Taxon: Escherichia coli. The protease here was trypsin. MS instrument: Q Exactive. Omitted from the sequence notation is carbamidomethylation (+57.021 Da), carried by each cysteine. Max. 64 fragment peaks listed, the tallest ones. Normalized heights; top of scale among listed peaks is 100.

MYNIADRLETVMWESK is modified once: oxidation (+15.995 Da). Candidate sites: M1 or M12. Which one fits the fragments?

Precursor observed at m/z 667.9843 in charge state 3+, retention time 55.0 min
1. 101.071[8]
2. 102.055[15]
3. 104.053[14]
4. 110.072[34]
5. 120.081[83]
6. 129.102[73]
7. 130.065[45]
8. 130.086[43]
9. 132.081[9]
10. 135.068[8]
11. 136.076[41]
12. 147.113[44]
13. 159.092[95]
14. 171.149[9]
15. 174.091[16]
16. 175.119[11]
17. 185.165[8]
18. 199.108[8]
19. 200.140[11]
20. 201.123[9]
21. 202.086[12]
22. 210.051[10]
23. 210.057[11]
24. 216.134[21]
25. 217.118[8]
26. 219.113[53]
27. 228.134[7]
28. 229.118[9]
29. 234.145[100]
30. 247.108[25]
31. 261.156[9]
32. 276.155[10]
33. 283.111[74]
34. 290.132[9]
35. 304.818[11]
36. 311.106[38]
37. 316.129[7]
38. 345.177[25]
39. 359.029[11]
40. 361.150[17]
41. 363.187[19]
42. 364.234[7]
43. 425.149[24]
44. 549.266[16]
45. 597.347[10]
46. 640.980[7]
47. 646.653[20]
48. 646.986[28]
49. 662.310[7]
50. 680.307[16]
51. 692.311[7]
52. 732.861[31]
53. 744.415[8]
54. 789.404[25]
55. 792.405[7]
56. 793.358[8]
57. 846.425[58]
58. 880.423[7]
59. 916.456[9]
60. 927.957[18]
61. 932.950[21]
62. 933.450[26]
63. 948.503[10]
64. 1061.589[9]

When tested against b2 at 311.106, y12++ at 732.861 and y14++ at 846.425, the placement at M1 holds and the placement at M12 does not. The modified residue is M1: M(ox)YNIADRLETVMWESK.

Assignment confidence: 99%
Fragment assignments:
| m/z | ion |
|---|---|
| 147.11 | y1 |
| 234.15 | y2 |
| 363.19 | y3 |
| 549.27 | y4 |
| 680.31 | y5 |
| 880.42 | y7 |
| 732.86 | y12++ |
| 789.40 | y13++ |
| 846.43 | y14++ |
| 927.96 | y15++ |
| 311.11 | b2 |
| 425.15 | b3 |
| 129.10 | y1-H2O |
| 130.09 | y1-NH3 |
| 216.13 | y2-H2O |
| 217.12 | y2-NH3 |
| 345.18 | y3-H2O |
| 247.11 | b2-CH4SO |
| 361.15 | b3-CH4SO |
| 283.11 | a2 |
| 646.65 | precursor-CH4SO+++ |
| 662.31 | precursor-NH3+++ |
| 200.14 | internal NI-CO |
| 201.12 | internal TV |
| 228.13 | internal NI |
| 316.13 | internal WE |
| 102.06 | immonium E |
| 104.05 | immonium M |
| 136.08 | immonium Y |
| 159.09 | immonium W |
| 646.99 | precursor-CH4SO+++ isotope |